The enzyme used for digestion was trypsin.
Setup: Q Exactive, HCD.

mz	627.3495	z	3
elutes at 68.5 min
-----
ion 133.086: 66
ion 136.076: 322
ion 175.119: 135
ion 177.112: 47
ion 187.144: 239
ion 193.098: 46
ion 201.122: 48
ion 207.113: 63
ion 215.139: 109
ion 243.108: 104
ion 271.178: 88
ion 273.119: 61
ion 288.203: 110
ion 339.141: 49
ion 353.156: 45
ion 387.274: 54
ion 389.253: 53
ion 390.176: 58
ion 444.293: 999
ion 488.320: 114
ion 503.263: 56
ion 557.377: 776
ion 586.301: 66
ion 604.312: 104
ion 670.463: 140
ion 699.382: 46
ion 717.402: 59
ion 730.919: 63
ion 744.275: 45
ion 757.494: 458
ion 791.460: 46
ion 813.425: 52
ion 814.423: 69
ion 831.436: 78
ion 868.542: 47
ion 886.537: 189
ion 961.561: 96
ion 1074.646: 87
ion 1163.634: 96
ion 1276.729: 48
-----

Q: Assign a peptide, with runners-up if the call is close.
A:
1) TINQFLGGYESLLGVIR, 0.99

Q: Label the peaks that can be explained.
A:
immonium Y 136.076
y1+ 175.119
a2+ 187.144
int(SL) 201.122
b2+ 215.139
int(NQ) 243.108
y2-NH3+ 271.178
y2+ 288.203
y3+ 387.274
int(NQF) 390.176
y4+ 444.293
int(INQF) 503.263
y5+ 557.377
b5-H2O+ 586.301
b5+ 604.312
y6+ 670.463
b6-H2O+ 699.382
y7+ 757.494
b8-H2O+ 813.425
b8+ 831.436
y8+ 886.537
y11+ 1163.634
y12+ 1276.729

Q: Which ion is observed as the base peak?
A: The identity of the m/z 444.293 peak is y4+: the last 4 residues (GVIR), charge 1+.

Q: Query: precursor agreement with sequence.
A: Calculated m/z: 627.3474; error: +3.4 ppm.

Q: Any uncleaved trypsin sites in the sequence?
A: It has none.

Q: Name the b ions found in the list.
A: b2, b5 and b8.